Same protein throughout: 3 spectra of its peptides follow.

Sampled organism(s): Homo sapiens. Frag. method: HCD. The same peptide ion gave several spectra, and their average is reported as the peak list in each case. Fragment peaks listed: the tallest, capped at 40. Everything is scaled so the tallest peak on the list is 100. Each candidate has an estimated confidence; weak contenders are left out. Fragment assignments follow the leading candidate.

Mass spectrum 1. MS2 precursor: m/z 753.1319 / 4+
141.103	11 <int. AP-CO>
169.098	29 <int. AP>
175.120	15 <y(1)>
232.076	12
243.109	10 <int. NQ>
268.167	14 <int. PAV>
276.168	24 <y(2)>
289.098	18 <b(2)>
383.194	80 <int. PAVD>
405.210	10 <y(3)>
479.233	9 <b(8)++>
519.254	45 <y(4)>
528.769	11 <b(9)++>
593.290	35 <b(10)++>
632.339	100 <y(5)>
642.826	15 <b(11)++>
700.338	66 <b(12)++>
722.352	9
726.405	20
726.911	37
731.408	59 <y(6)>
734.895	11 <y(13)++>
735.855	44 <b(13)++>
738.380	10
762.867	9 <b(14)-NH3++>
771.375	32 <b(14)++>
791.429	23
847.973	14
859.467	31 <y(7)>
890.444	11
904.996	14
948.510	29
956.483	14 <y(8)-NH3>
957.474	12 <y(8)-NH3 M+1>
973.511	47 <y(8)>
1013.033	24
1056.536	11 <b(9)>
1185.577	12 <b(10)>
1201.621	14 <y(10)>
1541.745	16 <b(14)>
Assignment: C(+57.02)QLGDRLNVEVDAAPAVDLNQVLNETR
Confidence: 99%

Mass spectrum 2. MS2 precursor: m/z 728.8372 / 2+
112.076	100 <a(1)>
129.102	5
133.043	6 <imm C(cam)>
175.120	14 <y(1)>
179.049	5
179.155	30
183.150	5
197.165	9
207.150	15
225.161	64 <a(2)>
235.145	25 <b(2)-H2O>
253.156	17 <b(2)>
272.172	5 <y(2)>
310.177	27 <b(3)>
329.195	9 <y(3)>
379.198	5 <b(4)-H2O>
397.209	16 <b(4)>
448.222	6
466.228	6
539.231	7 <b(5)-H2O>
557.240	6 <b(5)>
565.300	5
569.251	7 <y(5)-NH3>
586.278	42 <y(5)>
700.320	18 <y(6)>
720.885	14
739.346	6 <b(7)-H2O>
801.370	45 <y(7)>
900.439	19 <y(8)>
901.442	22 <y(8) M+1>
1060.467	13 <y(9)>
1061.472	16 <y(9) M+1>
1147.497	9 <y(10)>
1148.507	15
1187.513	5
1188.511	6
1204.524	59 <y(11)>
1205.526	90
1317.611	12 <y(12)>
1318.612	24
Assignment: (+42.01)-PIGSC(+57.02)VTNPC(+57.02)GPR
Confidence: 99%

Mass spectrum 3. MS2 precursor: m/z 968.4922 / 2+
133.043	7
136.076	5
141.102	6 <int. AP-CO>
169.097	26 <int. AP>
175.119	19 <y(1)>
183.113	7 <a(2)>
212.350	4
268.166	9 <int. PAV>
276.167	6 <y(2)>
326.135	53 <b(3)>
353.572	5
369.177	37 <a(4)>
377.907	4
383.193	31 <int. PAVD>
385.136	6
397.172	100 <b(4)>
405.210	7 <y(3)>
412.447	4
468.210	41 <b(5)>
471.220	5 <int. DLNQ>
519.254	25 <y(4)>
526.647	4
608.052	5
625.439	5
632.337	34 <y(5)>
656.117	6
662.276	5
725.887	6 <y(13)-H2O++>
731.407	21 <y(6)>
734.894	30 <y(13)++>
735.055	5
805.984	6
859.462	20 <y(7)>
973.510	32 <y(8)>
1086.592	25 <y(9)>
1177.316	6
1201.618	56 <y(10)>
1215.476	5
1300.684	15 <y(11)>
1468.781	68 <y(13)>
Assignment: E(-18.01)VDAAPAVDLNQVLNETR
Confidence: 99%

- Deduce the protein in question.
  Keratin, type I cuticular Ha3-II (KRT33B, Q14525).

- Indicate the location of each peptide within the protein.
  CQLGDRLNVEVDAAPAVDLNQVLNETR (203-229), EVDAAPAVDLNQVLNETR (212-229), PIGSCVTNPCGPR (381-393).

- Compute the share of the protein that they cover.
  That is 40 of 404 residues, so 10%.